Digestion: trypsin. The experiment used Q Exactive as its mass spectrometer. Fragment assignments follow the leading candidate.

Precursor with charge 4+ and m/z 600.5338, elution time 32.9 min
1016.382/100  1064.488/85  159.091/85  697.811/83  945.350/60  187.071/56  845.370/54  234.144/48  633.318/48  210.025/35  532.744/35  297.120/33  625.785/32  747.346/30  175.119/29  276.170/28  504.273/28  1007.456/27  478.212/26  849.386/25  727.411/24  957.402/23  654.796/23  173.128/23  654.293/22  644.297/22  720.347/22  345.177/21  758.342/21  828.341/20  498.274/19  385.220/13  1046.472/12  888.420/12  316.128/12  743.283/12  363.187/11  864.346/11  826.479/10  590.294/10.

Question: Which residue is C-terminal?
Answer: Lysine [K].

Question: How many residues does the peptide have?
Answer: 22 residues.

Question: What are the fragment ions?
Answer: 234.144 is y2, 363.187 is y3, 478.212 is y4, 720.347 is y6, 849.386 is y7, 1007.456 is y9, 1064.488 is y10, 532.744 is y10++, 625.785 is y11++, 654.293 is y12++, 697.811 is y13++, 747.346 is y14++, 276.170 is b2, 590.294 is b5, 345.177 is y3-H2O, 1046.472 is y10-H2O, 888.420 is b8-H2O, 187.071 is int. EG, 159.091 is immonium W, 654.796 is y12++ iso1

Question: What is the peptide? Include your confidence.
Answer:
1. FKEGQQSTVSGWGGTENKDESK, almost certain

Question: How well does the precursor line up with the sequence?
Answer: Expected m/z 600.5332; deviation +1.0 ppm.

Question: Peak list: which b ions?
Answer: b2 and b5.

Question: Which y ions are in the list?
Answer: y2, y3, y4, y6, y7, y9, y10, y11, y12, y13 and y14.